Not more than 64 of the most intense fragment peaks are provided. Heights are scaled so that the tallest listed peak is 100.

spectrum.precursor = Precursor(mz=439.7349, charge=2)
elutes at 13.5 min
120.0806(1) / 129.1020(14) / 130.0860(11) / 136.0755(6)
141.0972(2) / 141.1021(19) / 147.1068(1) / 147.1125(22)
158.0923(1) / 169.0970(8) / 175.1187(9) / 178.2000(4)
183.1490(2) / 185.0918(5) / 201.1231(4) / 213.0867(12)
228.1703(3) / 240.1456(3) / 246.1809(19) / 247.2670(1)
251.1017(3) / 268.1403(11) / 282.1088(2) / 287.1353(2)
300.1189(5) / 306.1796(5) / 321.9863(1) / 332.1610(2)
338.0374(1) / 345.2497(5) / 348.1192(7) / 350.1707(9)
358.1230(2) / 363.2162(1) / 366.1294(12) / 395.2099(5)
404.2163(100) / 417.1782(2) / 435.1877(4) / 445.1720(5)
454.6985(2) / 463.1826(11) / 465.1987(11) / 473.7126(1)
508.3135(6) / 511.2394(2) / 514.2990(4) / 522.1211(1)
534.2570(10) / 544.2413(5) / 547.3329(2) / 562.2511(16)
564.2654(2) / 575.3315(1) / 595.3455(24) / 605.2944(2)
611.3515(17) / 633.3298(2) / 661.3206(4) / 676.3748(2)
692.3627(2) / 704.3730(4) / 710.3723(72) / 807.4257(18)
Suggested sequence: APDSYVVK
Conf.: almost certain
Mods: none
Elemental formula: C40H63N9O13
Error: +0.8 ppm
Share of listed intensity explained: 78%
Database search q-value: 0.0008
Observed mass: 877.455 Da
Annotated peaks: [(129.1020, "y1-H2O"), (130.0860, "y1-NH3"), (136.0755, "Y immonium"), (141.1021, "a2"), (147.1125, "y1"), (169.0970, "b2"), (185.0918, "int(PD-CO)"), (213.0867, "int(PD)"), (228.1703, "y2-H2O"), (246.1809, "y2"), (251.1017, "int(SY)"), (282.1088, "int(PDS-H2O)"), (300.1189, "int(PDS)"), (332.1610, "int(SYV-H2O)"), (345.2497, "y3"), (348.1192, "int(DSY-H2O)"), (350.1707, "int(SYV)"), (366.1294, "int(DSY)"), (395.2099, "y7-H2O^2+"), (404.2163, "y7^2+"), (463.1826, "int(PDSY)"), (465.1987, "int(DSYV)"), (508.3135, "y4"), (562.2511, "int(PDSYV)"), (595.3455, "y5"), (661.3206, "int(PDSYVV)"), (692.3627, "y6-H2O"), (710.3723, "y6"), (807.4257, "y7")]

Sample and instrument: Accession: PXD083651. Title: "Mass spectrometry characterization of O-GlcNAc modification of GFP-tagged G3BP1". The study's record names Homo sapiens and Rattus norvegicus. Adenoviral EGFP-G3BP1 in H9c2 cells, GFP-Trap immunoprecipitation, SDS-PAGE, excised ~79 kDa doublet (bands a-b), in-gel trypsin digestion, C18 desalting; nanoLC on Orbitrap Fusion Lumos, data-dependent HCD-triggered EThcD (HexNAc oxonium ion triggered). Sample details: strain: H9c2; material: cardiomyoblast cells, GFP-Trap eluate gel band; genotype: overexpression of human EGFP-G3BP1 (adenovirus); dose: MOI 50; time: 24 h after transduction; medium: DMEM with 10% fetal bovine serum; extract: GFP-Trap pull-down, in-gel trypsin digest; fraction: gel bands a-b (~79 kDa doublet). Protease: trypsin. Fragment spectra were generated by HCD and measured on Orbitrap Fusion Lumos.